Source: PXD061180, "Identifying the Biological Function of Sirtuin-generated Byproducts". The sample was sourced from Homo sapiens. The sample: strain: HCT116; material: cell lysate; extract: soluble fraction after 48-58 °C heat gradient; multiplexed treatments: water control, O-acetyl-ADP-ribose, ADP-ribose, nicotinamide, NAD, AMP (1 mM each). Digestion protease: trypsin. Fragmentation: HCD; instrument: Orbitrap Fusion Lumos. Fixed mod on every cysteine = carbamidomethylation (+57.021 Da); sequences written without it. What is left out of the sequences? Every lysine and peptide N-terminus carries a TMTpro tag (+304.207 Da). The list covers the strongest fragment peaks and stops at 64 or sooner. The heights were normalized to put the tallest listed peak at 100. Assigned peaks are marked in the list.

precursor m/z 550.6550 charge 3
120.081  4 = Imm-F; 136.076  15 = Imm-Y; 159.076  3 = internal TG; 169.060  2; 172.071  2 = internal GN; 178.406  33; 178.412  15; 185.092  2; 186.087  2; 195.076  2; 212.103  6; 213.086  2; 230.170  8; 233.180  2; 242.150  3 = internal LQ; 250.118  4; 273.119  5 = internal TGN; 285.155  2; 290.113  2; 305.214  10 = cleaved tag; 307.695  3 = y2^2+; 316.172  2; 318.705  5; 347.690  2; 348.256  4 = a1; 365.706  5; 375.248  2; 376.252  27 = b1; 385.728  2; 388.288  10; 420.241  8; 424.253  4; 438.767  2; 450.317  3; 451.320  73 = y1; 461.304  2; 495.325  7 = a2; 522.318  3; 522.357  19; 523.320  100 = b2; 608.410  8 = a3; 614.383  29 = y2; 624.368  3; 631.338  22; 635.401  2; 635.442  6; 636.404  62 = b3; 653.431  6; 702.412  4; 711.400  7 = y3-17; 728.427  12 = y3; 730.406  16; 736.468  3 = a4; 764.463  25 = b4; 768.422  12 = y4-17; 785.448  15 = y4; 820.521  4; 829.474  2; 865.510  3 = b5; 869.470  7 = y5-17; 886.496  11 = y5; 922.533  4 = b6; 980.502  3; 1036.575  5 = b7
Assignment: AFLQTGNYK (near certain)
Modifications: only the fixed ones; Calculated mass: 1648.9434 Da; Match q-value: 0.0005; Source protein: Leucine-rich PPR motif-containing protein, mitochondrial (LRPPRC, P42704); Protein positions: 897-905; Observed mass: 1648.943 Da; Order not fixed by the main ion series: none